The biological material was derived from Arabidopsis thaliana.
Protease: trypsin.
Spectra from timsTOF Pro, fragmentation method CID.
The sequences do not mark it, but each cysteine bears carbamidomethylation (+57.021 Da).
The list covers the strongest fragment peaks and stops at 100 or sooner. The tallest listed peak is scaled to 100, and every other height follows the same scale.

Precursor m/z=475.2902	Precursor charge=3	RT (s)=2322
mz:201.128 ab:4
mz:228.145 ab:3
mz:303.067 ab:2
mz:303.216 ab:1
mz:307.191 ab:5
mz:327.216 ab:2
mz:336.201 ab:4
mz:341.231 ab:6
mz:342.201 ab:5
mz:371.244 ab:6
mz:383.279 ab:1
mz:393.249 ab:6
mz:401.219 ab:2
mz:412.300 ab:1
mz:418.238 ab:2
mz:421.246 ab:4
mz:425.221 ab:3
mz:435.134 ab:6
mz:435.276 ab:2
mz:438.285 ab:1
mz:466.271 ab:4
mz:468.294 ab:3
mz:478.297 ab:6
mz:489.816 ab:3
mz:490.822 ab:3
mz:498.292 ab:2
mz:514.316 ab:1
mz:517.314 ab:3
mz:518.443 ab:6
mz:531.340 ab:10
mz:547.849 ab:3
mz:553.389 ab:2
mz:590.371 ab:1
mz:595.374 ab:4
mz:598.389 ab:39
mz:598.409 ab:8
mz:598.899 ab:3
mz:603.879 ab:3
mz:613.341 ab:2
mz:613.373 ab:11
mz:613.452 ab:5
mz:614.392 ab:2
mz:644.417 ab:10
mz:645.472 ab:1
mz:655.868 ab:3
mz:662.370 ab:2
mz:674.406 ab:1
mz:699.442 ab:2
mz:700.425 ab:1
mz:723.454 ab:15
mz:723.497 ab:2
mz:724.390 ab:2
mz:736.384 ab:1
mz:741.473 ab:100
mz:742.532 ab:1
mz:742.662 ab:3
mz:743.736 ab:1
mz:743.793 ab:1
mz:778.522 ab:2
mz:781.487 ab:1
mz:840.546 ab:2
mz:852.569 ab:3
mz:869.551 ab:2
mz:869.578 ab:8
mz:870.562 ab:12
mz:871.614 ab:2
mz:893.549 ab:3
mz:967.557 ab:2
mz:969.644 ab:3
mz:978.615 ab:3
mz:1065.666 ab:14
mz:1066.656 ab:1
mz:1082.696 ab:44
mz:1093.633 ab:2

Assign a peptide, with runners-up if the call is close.
- DIINVKPLIDRK (confident)

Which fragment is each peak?
y2 +RK = 303.22, y3 +D = 418.24, y5 +LI = 644.42, y6 +P = 741.47, y7 +K = 869.55, y7(2+) = 435.28, y10(2+) +INV = 598.39, b3 +DII = 342.20, b8 = 893.55, y3-NH3 = 401.22, y6-H2O = 723.45

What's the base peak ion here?
You are looking at y6 at m/z 741.473, which corresponds to the last 6 residues (PLIDRK), charge 1+.